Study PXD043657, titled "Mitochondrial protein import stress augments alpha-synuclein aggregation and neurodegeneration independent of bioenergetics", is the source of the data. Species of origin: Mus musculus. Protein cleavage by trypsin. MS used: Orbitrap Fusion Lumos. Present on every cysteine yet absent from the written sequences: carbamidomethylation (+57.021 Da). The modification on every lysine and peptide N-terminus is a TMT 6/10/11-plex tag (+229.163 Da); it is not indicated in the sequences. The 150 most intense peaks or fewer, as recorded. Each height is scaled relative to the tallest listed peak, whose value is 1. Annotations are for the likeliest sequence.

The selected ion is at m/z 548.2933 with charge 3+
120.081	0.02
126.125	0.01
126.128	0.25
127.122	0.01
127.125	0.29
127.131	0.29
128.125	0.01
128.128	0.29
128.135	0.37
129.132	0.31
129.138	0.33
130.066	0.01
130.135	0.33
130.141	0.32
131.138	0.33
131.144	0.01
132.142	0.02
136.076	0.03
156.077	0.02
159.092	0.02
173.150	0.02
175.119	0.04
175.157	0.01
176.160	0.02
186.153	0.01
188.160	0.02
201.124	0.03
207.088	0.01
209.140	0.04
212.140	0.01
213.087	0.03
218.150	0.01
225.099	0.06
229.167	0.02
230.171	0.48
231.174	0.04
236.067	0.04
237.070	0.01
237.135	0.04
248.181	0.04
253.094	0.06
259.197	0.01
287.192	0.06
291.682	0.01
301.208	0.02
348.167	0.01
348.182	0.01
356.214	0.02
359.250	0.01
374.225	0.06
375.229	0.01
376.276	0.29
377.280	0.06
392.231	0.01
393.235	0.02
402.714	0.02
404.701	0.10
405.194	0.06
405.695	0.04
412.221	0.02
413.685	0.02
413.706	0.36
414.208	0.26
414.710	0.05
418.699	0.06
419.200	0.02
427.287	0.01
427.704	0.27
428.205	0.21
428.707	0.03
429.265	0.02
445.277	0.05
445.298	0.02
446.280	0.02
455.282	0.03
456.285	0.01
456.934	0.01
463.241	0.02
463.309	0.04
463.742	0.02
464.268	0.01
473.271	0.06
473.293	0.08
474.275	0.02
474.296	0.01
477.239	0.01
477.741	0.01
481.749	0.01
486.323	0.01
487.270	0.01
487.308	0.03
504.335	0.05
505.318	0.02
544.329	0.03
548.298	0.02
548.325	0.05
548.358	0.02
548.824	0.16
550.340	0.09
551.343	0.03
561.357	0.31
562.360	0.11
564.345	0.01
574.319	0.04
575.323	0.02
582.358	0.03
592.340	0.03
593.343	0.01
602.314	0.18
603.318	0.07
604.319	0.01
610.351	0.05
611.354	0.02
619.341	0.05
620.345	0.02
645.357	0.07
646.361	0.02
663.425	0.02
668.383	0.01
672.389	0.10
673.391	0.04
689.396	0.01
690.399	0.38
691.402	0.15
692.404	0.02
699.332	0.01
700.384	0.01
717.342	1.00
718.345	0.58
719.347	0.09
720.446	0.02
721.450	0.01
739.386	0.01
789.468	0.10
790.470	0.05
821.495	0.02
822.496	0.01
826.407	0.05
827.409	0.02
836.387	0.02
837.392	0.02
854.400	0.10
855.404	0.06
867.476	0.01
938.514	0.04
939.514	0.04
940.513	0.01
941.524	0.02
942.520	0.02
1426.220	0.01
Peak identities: 126.13 (tag reporter); 126.13 (tag reporter); 127.12 (tag reporter); 127.13 (tag reporter); 127.13 (tag reporter); 128.13 (tag reporter); 128.13 (tag reporter); 128.14 (tag reporter); 129.13 (tag reporter); 129.14 (tag reporter); 130.14 (tag reporter); 130.14 (tag reporter); 131.14 (tag reporter); 131.14 (tag reporter); 132.14 (tag reporter isotope); 159.09 (immonium W); 209.14 (int(HV-CO)); 225.10 (int(N(deam)H-CO)); 230.17 (intact tag); 231.17 (intact tag isotope); 237.14 (int(HV)); 253.09 (int(N(deam)H)); 259.20 (a1+); 287.19 (b1+); 359.25 (y1-NH3+); 376.28 (y1+); 377.28 (y1+ isotope); 418.70 (b5-H2O++); 419.20 (b5-H2O++ isotope); 427.70 (b5++); 428.21 (b5++ isotope); 428.71 (b5++ 2nd isotope); 445.28 (a2+); 446.28 (a2+ isotope); 473.27 (b2+); 474.28 (b2+ isotope); 477.24 (b6++); 477.74 (b6++ isotope); 486.32 (y2-H2O+); 487.31 (y2-NH3+); 504.34 (y2+); 544.33 (y3-NH3+); 561.36 (y3+); 562.36 (y3+ isotope); 574.32 (a3+); 575.32 (a3+ isotope); 602.31 (b3+); 603.32 (b3+ isotope); 604.32 (b3+ 2nd isotope); 672.39 (y4-H2O+); 673.39 (y4-H2O+ isotope); 690.40 (y4+); 691.40 (y4+ isotope); 692.40 (y4+ 2nd isotope); 699.33 (b4-H2O+); 717.34 (b4+); 718.35 (b4+ isotope); 719.35 (b4+ 2nd isotope); 789.47 (y5+); 790.47 (y5+ isotope); 826.41 (a5+); 827.41 (a5+ isotope); 836.39 (b5-H2O+); 854.40 (b5+); 855.40 (b5+ isotope)
First choice: GWEN(deam)HVEGQK
Probability correct: 99%
Modified residues: deamidation on N4
Calculated mass: 1641.8517 Da
Explained intensity: 76%
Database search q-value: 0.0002
Protein: Cytoplasmic dynein 1 heavy chain 1 (Dync1h1, Q9JHU4)
Protein positions: 670-679
Species: Mus musculus
Measured neutral mass: 1641.858 Da
Residues whose order the peaks leave open: none